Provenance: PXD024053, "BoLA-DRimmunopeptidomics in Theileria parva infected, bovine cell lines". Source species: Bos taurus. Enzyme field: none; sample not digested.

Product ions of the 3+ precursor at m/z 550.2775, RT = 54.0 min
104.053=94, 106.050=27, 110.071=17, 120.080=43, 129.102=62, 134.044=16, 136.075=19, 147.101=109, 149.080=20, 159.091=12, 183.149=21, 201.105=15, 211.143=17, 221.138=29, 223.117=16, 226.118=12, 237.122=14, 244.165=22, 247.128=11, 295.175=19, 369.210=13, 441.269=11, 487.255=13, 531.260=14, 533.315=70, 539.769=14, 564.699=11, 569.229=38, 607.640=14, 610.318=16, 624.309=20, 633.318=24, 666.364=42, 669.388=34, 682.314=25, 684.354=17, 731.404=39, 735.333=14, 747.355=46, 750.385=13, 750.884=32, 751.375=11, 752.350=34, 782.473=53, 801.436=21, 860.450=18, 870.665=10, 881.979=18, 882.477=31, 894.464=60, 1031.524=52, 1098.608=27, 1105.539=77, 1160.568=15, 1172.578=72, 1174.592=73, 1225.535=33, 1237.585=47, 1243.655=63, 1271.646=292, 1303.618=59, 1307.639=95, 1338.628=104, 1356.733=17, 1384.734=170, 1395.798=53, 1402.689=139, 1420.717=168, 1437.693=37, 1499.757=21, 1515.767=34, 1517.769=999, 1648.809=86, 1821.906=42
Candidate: MPLFEHYTRQVID (prob. 99%)
Modifications: none
Formula: C75H113N19O21S
Theoretical neutral mass: 1647.8079 Da
Precursor error: +1.7 ppm
Bonds covered: 10 of 12
Protein match: Cytosol aminopeptidase (LAP3, P00727)
Position in protein: 432-444
Neutral mass: 1647.811 Da
Residues whose order the peaks leave open: T8-Q10
Ion assignments: 1517.77 = y12+; 1420.72 = y11+; 1402.69 = b11+; 1307.64 = y10+; 104.05 = imm(M); 1648.81 = precursor+; 894.46 = y7+; 1303.62 = b10+; 1031.52 = y8+; 120.08 = imm(F); 731.40 = y6+; 1515.77 = b12+; 183.15 = int. PL-CO; 1499.76 = y12-H2O+; 624.31 = int. PLFEH; 136.08 = imm(Y); 211.14 = int. PL; 110.07 = imm(H); 134.04 = y1+; 201.11 = a2+; 1160.57 = y9+; 750.39 = y12-H2O++; 487.26 = int. PLFE; 247.13 = y2+